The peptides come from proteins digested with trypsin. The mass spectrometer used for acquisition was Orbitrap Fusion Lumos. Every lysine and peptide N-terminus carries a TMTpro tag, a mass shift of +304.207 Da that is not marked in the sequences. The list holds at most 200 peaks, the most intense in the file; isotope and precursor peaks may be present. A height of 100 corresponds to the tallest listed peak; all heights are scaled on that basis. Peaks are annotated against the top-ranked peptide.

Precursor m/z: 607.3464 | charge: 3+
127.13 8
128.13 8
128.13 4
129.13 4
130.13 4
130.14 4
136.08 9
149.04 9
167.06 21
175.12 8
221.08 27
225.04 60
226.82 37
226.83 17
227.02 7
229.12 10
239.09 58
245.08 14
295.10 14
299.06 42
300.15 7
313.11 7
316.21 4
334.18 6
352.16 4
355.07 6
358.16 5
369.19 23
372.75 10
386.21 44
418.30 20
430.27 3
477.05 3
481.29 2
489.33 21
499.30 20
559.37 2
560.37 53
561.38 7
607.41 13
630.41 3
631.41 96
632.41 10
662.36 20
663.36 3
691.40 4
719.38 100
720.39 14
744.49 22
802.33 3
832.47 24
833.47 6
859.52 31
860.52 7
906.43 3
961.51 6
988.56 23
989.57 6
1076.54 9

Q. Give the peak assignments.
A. [(127.13, "reporter"), (128.13, "reporter"), (128.13, "reporter"), (129.13, "reporter"), (130.13, "reporter"), (130.14, "reporter"), (136.08, "Imm-Y"), (175.12, "y(1)"), (229.12, "internal LD"), (245.08, "internal DE"), (300.15, "internal ALD"), (334.18, "internal LGY"), (358.16, "internal LDE"), (369.19, "y(3)-NH3"), (386.21, "y(3)"), (418.30, "b(1)"), (481.29, "y(4)-H2O"), (489.33, "b(2)"), (499.30, "y(4)"), (560.37, "b(3)"), (561.38, "b(3) iso1"), (631.41, "b(4)"), (632.41, "b(4) iso1"), (662.36, "y(5)"), (663.36, "y(5) iso1"), (719.38, "y(6)"), (720.39, "y(6) iso1"), (744.49, "b(5)"), (832.47, "y(7)"), (833.47, "y(7) iso1"), (859.52, "b(6)"), (860.52, "b(6) iso1"), (961.51, "y(8)"), (988.56, "b(7)"), (989.57, "b(7) iso1"), (1076.54, "y(9)")]

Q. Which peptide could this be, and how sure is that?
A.
- IAAALDELGYIPNR (99%)

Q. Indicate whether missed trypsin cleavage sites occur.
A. No.